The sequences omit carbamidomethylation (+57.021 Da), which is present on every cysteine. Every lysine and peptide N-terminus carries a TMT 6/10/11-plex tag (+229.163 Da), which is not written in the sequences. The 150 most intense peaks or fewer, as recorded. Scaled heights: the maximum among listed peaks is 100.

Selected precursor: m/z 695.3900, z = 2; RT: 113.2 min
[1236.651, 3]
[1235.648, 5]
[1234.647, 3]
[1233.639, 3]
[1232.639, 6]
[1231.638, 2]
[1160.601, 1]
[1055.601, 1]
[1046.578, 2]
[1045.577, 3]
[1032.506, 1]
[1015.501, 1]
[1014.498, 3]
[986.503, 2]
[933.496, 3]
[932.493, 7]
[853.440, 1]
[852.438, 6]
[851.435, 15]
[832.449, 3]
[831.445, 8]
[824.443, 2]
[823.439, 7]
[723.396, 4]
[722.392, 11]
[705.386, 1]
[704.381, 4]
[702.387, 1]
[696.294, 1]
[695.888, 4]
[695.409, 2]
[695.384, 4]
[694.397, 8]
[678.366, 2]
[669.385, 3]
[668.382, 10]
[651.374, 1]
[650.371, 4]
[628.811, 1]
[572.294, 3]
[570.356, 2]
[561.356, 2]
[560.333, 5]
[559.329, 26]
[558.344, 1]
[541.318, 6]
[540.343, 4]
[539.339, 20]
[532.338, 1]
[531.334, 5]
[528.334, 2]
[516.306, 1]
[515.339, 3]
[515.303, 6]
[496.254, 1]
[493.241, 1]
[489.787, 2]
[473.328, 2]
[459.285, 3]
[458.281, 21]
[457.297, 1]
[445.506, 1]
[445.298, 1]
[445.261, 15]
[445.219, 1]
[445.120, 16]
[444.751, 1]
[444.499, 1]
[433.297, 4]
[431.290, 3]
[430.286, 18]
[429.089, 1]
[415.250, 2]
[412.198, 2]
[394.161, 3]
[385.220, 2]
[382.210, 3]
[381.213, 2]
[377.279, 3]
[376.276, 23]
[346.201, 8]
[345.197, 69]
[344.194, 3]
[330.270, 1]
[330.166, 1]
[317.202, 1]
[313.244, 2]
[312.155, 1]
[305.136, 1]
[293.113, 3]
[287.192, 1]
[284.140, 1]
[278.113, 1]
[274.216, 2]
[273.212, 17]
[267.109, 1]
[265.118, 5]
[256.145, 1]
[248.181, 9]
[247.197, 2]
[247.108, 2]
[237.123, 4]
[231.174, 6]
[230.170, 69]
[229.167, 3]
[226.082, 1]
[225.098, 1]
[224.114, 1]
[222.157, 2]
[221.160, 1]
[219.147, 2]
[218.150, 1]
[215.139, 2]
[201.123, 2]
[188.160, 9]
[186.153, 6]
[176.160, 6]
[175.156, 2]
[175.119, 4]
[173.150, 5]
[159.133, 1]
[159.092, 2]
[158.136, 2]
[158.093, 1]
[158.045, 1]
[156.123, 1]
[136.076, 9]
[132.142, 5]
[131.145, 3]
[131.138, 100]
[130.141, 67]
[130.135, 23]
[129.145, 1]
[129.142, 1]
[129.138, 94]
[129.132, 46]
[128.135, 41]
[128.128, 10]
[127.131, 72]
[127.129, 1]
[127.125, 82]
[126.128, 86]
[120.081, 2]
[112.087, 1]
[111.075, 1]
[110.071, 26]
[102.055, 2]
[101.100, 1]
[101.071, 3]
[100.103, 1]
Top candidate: DITYEYK (high, 99%)
Formula: C59[13C]8H102N10[15N]2O19
Calculated monoisotopic mass: 1388.7593 Da
Precursor mass error: +4.4 ppm
Explained intensity: 81%
Cleavages seen: 6 of 6
From protein: Protein-glutamine gamma-glutamyltransferase 4 (TGM4, P49221)
Protein positions: 433-439
Taxon: Homo sapiens
Annotated peaks:
ion	m/z
y1	376.276
y2	539.339
y3	668.382
y4	831.445
y5	932.493
y6	1045.577
b1	345.197
b2	458.281
b3	559.329
b4	722.392
b5	851.435
b6	1014.498
y3-H2O	650.371
b3-H2O	541.318
b4-H2O	704.381
a1	317.202
a2	430.286
a3	531.334
a4	694.397
a5	823.439
a6	986.503
precursor^2	695.384
internal-IT	215.139
internal-TY-CO	237.123
internal-TY-H2O	247.108
internal-TY	265.118
internal-YE	293.113
internal-TYE	394.161
immonium E	102.055
immonium Y	136.076
cleaved tag	230.170
tag reporter	126.128
tag reporter	127.125
tag reporter	127.129
tag reporter	127.131
tag reporter	128.128
tag reporter	128.135
tag reporter	129.132
tag reporter	129.138
tag reporter	129.142
tag reporter	129.145
tag reporter	130.135
tag reporter	130.141
tag reporter	131.138
tag reporter	131.145
tag reporter+i	132.142
cleaved tag+i	231.174
b1+i	346.201
y1+i	377.279
a2+i	431.290
b2+i	459.285
a3+i	532.338
y2+i	540.343
b3+i	560.333
y3-H2O+i	651.374
y3+i	669.385
precursor^2+i	695.888
b4-H2O+i	705.386
b4+i	723.396
a5+i	824.443
y4+i	832.449
b5+i	852.438
b5+2i	853.440
y5+i	933.496
b6+i	1015.501
y6+i	1046.578

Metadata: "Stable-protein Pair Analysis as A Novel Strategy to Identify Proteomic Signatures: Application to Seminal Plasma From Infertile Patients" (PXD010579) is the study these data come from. Sample from Homo sapiens. The sample: material: seminal plasma. The protease used was trypsin. The peptide ions were fragmented by HCD; the mass spectrometer was LTQ Orbitrap Velos.